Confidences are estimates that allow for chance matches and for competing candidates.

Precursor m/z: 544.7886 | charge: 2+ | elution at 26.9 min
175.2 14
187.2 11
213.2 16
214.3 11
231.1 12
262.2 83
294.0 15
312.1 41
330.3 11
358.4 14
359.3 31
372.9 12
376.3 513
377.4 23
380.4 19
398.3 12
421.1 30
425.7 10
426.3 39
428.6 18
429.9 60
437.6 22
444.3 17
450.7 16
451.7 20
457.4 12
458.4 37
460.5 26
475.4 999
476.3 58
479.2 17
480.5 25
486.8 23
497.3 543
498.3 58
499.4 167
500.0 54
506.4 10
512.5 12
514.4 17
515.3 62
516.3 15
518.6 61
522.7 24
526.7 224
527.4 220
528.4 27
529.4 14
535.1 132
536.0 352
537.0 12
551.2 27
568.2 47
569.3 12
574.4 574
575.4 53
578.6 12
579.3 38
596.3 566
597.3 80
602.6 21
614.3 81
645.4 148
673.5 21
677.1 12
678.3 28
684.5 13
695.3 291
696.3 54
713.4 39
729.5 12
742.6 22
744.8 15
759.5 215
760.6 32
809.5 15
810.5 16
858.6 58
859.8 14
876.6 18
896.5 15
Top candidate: ETVNAVVNSR
Reliability: 99%
Modified residues: none
Cleavages seen: 8 of 9
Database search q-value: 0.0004
Stretches of unproven order: S9-R10
Annotated peaks:
ion	m/z
y2+	262.2
y3-NH3+	359.3
y3+	376.3
y3+ isotope	377.4
b4-H2O+	426.3
y8++	429.9
y4-NH3+	458.4
y4+	475.4
y4+ isotope	476.3
y9++	480.5
b5-H2O+	497.3
b5+	515.3
b5+ isotope	516.3
precursor-H2O++	536.0
y5+	574.4
y5+ isotope	575.4
b6+	614.3
y6+	645.4
b7+	713.4
y7-NH3+	742.6
y7+	759.5
y7+ isotope	760.6
y8+	858.6
y8+ isotope	859.8

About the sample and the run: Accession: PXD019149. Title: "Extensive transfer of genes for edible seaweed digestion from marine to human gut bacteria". The analysed material came from Bacteroides thetaiotaomicron. Bacteroides thetaiotaomicron strain 3731 was grown on seaweed-derived carrageenan or galactose as the sole carbon source, in triplicate. Soluble, secreted and membrane proteomes were enriched and analysed by LC-MS/MS to find proteins used in seaweed polysaccharide degradation. Sample conditions: strain: 3731. Digest: trypsin. MS instrument: LTQ Orbitrap Classic | fragmentation: CID. Low-resolution MS/MS; allow 0.5 m/z on fragment masses.